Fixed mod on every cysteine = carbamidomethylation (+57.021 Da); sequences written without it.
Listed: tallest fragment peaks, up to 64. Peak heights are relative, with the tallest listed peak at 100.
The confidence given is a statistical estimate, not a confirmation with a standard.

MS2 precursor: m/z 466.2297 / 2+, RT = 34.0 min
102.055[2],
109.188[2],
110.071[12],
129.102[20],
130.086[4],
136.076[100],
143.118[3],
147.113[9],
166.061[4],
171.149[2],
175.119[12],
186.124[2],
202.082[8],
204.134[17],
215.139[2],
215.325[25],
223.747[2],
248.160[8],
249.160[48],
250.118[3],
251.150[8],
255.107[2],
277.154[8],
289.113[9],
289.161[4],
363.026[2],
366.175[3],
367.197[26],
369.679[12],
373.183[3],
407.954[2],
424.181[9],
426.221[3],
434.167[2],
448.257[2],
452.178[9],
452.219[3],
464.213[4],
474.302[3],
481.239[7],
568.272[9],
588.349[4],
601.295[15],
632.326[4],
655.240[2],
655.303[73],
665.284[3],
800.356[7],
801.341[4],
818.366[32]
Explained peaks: 147.113 [y1 +K] | 204.134 [y2 +G] | 367.197 [y3 +Y] | 481.239 [y4 +N] | 568.272 [y5 +S] | 655.303 [y6 +S] | 818.366 [y7 +Y] | 277.154 [b2 +IY] | 129.102 [y1-H2O] | 130.086 [y1-NH3] | 186.124 [y2-H2O] | 464.213 [y4-NH3] | 800.356 [y7-H2O] | 801.341 [y7-NH3] | 249.160 [a2] | 202.082 [SN internal] | 289.113 [SSN internal] | 452.178 [YSSN internal] | 136.076 [imm(Y)]
Putative peptide: IYSSNYGK, 0.99
Modified residues: none; Calculated mass: 930.4447 Da; Mass error: +0.2 ppm; Backbone bonds with an ion: 7 of 7; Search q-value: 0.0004; Neutral mass: 930.445 Da

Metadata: Species sampled: Nautilia sp. PV-1. The sample: strain: PV-1; material: cells; genome: NZ_CP026530. The digest was prepared with trypsin. Acquired on Q Exactive HF.